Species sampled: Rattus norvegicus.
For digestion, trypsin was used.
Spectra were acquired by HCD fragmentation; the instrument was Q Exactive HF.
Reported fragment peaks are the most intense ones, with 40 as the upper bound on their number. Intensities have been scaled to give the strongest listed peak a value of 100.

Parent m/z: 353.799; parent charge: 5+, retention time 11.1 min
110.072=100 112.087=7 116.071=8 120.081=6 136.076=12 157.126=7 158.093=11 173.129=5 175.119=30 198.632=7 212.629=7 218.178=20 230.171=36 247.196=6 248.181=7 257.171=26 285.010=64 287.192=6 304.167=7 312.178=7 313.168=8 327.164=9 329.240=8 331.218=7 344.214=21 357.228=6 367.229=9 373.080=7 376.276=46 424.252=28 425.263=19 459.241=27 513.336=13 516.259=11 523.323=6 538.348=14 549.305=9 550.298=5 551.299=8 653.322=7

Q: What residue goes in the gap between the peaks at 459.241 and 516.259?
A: Between the peaks lies a gap of 57.018, matching glycine (G), for which the residue mass is 57.021.

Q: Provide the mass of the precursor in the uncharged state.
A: 1763.959 Da, which is the difference m/z − 1.00728 multiplied by 5.

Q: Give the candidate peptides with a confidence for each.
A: (tmt)-NDGHVYHTVHK(tmt) (prob. 0.99)

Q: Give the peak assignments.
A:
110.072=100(H immonium) 112.087=7(unknown) 116.071=8(unknown) 120.081=6(unknown) 136.076=12(Y immonium) 157.126=7(unknown) 158.093=11(unknown) 173.129=5(unknown) 175.119=30(unknown) 198.632=7(unknown) 212.629=7(unknown) 218.178=20(unknown) 230.171=36(tag ion) 247.196=6(unknown) 248.181=7(unknown) 257.171=26(y2^2) 285.010=64(unknown) 287.192=6(unknown) 304.167=7(unknown) 312.178=7(unknown) 313.168=8(unknown) 327.164=9(b4^2) 329.240=8(unknown) 331.218=7(unknown) 344.214=21(b1) 357.228=6(y4^2) 367.229=9(unknown) 373.080=7(unknown) 376.276=46(y1) 424.252=28(unknown) 425.263=19(unknown) 459.241=27(b2) 513.336=13(y2) 516.259=11(b3) 523.323=6(unknown) 538.348=14(unknown) 549.305=9(unknown) 550.298=5(unknown) 551.299=8(unknown) 653.322=7(b4)

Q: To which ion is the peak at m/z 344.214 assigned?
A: It is b1 at m/z 344.214: the first residue (N), charge 1+.

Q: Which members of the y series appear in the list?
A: y1, y2 and y4.

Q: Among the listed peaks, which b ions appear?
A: b1, b2, b3 and b4.

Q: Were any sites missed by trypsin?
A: None.